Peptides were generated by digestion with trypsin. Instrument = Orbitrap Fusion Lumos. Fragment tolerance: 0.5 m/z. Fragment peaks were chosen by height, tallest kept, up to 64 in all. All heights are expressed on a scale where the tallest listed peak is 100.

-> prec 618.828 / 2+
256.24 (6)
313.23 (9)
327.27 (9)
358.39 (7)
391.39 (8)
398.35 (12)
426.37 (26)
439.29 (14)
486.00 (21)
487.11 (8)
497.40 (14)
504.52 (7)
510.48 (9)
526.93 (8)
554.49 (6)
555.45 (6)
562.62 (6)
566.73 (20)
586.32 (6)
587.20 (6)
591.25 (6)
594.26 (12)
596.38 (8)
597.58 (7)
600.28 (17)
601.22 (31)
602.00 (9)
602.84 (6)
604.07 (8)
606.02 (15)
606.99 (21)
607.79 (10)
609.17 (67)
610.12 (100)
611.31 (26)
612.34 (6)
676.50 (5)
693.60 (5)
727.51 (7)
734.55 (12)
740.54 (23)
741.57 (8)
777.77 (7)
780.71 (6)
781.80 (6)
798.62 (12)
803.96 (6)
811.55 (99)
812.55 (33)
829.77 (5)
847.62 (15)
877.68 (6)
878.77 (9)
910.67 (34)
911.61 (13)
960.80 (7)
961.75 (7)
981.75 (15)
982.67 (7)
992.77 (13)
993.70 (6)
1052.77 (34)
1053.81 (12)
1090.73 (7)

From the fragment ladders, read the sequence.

Precursor neutral mass is 1235.641 Da (m/z 618.828, charge state 2+).

y series, C-terminal residue first, counted from water plus a proton (19.018):
y(n) 439.29: +420.27 = an unresolved gap
y(n) 510.48: +71.19 = A
y(n) 740.54: +230.06 = a gap that fits D + D, or E + T, or M + V (order open)
y(n) 811.55: +71.01 = A
y(n) 910.67: +99.12 = V
y(n) 981.75: +71.08 = A
y(n) 1052.77: +71.02 = A
Final y -> MH+: 183.88 = a gap that fits A + L/I, or P + S (order open)

b ladder (N-terminus first), start = proton (1.007):
b(n) 256.24: +255.23 = a gap that fits R + V (order open)
b(n) 327.27: +71.03 = A
b(n) 426.37: +99.10 = V
b(n) 497.40: +71.03 = A
b(n) 727.51: +230.11 = a gap that fits D + D, or E + T, or M + V (order open)
b(n) 798.62: +71.11 = A
b(n) 961.75: +163.13 = Y
b(n) 1090.73: +128.98 = E
From the final b ion to the full peptide (MH+, water subtracted): 127.91 = K/Q

So far the sequence reads [183.88]AAVA[230.11]AYE(K/Q), with masses in place of the unread parts.

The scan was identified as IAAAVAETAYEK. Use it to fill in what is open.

183.88 = IA (calculated 184.121)
230.11 = ET (calculated 230.090)
Whole peptide: calculated 1235.640 Da, measured 1235.641.

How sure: secure
Matched peaks: 256.24 b3 | 327.27 b4 | 398.35 a5 | 426.37 b5 | 439.29 y3 | 497.40 b6 | 510.48 y4 | 526.93 y10^2+ | 562.62 y11^2+ | 610.12 precursor-18^2+ | 727.51 b8 | 740.54 y6 | 741.57 y6 iso1 | 780.71 b9-18 | 798.62 b9 | 811.55 y7 | 812.55 y7 iso1 | 910.67 y8 | 911.61 y8 iso1 | 961.75 b10 | 981.75 y9 | 982.67 y9 iso1 | 1052.77 y10 | 1053.81 y10 iso1 | 1090.73 b11